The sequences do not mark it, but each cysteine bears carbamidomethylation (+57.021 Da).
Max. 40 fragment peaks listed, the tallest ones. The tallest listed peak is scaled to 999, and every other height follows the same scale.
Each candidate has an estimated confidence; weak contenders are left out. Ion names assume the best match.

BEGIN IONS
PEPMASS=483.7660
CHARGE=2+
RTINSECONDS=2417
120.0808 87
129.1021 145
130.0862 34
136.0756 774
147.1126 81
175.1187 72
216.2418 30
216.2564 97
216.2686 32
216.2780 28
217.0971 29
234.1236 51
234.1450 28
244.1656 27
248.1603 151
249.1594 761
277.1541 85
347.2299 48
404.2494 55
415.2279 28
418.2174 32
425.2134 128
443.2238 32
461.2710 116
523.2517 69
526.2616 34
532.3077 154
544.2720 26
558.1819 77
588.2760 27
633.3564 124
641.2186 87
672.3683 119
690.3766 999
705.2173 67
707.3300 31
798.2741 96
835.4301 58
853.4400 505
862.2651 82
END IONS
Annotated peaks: y1-H2O (129.1021), y1-NH3 (130.0862), imm. Y (136.0756), y1 (147.1126), y2 (248.1603), a2 (249.1594), b2 (277.1541), y9-H2O++ (418.2174), y6 (532.3077), b7-H2O (588.2760), y7 (633.3564), y8-H2O (672.3683), y8 (690.3766), y9-H2O (835.4301), y9 (853.4400)
Match: IYGTGGGITK, probability 0.99
Mods: none; Formula: C43H71N11O14; Precursor mass error: -0.8 ppm; Bond coverage: 6 of 9; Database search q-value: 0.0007; Protein: Outer membrane protein (NAMH_0141, B9L7H0); Precursor neutral mass: 965.517 Da; Residues whose order the peaks leave open: G5-I8

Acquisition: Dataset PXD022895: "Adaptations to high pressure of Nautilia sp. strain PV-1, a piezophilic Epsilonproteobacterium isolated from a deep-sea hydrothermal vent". The sample comes from Nautilia sp. PV-1. Sample conditions: strain: PV-1; material: cells; genome: NZ_CP026530. Proteins were subjected to digestion with trypsin. Data were collected on Q Exactive HF.